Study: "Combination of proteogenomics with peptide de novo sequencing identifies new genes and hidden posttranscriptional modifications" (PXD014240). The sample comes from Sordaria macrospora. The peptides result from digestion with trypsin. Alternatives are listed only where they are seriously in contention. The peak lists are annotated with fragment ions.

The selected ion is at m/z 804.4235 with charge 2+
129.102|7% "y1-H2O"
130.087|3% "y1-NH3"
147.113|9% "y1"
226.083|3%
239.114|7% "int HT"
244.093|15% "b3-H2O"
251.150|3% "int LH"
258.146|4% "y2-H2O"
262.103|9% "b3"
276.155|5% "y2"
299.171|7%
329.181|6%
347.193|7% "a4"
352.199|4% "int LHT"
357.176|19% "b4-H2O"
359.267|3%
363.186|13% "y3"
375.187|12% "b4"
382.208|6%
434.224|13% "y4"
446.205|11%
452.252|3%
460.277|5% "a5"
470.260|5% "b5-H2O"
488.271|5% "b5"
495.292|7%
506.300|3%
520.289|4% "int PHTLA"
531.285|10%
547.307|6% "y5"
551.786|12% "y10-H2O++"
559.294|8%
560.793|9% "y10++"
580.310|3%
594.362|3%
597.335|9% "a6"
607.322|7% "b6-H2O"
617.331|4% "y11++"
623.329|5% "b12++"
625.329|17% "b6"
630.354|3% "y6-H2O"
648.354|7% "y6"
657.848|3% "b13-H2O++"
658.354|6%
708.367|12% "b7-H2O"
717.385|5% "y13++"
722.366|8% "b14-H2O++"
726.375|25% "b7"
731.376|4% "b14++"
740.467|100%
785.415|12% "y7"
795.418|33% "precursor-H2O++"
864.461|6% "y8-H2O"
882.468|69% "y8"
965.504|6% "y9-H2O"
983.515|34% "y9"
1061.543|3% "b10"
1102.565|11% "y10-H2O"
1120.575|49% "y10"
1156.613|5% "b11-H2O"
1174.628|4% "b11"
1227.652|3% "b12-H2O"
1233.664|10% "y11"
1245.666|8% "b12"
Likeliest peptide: SSSLLHTPHTLASEK
Reliability: 99%
Alternatives: none in contention
Mods: none; Elemental formula: C69H114N20O24; Calculated monoisotopic mass: 1606.8315 Da; Precursor mass error: +0.6 ppm; Explained intensity: 75%; Protein's organism: Sordaria macrospora; Precursor neutral mass: 1606.832 Da; Residues the ladder does not order: none